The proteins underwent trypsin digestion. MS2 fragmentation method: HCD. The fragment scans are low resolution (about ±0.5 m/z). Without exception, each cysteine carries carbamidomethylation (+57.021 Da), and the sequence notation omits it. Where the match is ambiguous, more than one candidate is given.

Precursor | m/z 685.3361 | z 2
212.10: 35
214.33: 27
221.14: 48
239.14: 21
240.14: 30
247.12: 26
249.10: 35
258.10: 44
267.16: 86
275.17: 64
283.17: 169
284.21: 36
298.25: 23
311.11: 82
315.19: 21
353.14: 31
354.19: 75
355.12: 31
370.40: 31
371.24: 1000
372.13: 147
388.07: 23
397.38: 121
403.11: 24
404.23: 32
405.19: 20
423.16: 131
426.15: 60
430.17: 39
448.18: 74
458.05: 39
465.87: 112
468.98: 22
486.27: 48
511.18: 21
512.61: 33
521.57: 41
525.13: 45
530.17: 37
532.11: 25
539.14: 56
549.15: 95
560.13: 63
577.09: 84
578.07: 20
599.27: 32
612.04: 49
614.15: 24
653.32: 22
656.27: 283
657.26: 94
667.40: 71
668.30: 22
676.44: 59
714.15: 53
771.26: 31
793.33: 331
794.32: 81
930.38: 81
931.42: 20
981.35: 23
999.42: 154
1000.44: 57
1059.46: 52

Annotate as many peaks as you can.
371.24 (y3 +PVR), 486.27 (y4 +D), 599.27 (y5 +I), 656.27 (y6 +G), 793.33 (y7 +H), 397.38 (y7++), 930.38 (y8 +H), 465.87 (y8++), 1059.46 (y9 +E), 311.11 (b2 +FY), 577.09 (b4 +EH), 714.15 (b5 +H), 771.26 (b6 +G), 999.42 (b8 +ID), 353.14 (y3-H2O), 354.19 (y3-NH3), 981.35 (b8-H2O), 283.17 (a2), 549.15 (a4), 372.13 (y3 M+1), 578.07 (b4 M+1), 657.26 (y6 M+1), 794.32 (y7 M+1), 931.42 (y8 M+1), 1000.44 (b8 M+1)

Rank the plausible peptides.
FYEHHGIDPVR (prob. 0.99)

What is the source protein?
Penicillin-binding protein 1A/1B (ponA, P39793), residues 119 to 129.

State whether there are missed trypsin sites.
No missed cleavages.

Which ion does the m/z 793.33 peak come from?
The ion observed at m/z 793.33 is y7. It represents the last 7 residues (HGIDPVR), charge 1+.

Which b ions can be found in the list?
b2, b4, b5, b6 and b8.